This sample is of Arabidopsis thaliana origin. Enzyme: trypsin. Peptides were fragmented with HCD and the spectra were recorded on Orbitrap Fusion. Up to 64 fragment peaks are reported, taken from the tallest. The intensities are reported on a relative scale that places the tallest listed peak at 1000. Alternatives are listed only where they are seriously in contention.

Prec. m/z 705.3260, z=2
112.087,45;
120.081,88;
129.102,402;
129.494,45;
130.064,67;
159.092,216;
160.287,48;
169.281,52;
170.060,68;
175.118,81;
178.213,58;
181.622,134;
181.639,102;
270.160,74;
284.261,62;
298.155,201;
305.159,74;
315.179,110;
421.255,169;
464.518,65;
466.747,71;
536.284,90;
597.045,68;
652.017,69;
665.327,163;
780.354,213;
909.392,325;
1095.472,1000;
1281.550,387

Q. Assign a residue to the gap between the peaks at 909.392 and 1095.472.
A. The residue mass of tryptophan (W) is 186.079, which matches the gap of 186.080.

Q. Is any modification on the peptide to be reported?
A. No reportable modification.

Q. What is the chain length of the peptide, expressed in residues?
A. 10 amino acid residues.

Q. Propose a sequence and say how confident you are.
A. KWWEDEDVFR
Est. probability: 99%

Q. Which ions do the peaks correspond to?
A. 112.087 immonium R-NH3 | 120.081 immonium F | 159.092 immonium W | 175.118 y1+ | 298.155 b2-NH3+ | 305.159 y2-NH3+ | 315.179 b2+ | 421.255 y3+ | 536.284 y4+ | 665.327 y5+ | 780.354 y6+ | 909.392 y7+ | 1095.472 y8+ | 1281.550 y9+

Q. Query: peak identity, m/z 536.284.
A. The peak at m/z 536.284 is the ion y4+, which here means the last 4 residues (DVFR), charge 1+.

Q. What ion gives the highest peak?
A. m/z 1095.472: y8+, the last 8 residues (WEDEDVFR), charge 1+.

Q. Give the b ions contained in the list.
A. b2.